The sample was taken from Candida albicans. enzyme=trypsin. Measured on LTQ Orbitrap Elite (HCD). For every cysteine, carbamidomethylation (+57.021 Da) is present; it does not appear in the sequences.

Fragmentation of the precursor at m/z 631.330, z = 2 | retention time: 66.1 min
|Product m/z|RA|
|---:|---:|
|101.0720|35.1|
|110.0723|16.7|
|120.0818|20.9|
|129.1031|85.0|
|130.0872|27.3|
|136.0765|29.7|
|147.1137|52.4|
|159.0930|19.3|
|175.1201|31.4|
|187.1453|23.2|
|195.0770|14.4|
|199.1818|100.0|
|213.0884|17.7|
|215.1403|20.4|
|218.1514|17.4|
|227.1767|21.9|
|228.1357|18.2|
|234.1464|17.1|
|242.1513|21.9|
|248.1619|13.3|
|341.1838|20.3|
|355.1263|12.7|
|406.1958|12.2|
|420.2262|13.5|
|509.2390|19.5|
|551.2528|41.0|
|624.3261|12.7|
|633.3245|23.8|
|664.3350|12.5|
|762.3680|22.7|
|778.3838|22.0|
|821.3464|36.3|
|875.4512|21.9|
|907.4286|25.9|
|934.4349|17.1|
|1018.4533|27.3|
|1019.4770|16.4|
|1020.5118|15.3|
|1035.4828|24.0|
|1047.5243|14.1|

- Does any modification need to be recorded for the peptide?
  Nope.

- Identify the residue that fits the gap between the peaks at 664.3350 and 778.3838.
  The distance between the peaks is 114.0488, which fits the residue mass of asparagine (N), 114.0429.

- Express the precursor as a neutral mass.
  Taking the proton mass 1.00728 off the m/z and then multiplying by 2 gives 1260.645 Da.

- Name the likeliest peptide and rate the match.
  LIQENIGDMTK
Confidence in the match: 99%

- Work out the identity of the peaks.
  101.0720  imm Q
129.1031  y1-H2O
130.0872  y1-NH3
147.1137  y1
199.1818  a2
227.1767  b2
248.1619  y2
509.2390  y9-H2O^2
551.2528  y5
664.3350  y6
778.3838  y7
907.4286  y8
1018.4533  y9-NH3
1035.4828  y9

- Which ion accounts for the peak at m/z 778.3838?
  m/z 778.3838, ion y7, the last 7 residues (NIGDMTK), charge 1+.

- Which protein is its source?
  ATP-dependent permease MDL1 (MDL1, P97998), residues 292 to 302 (not unique: other genes encoding it, 2).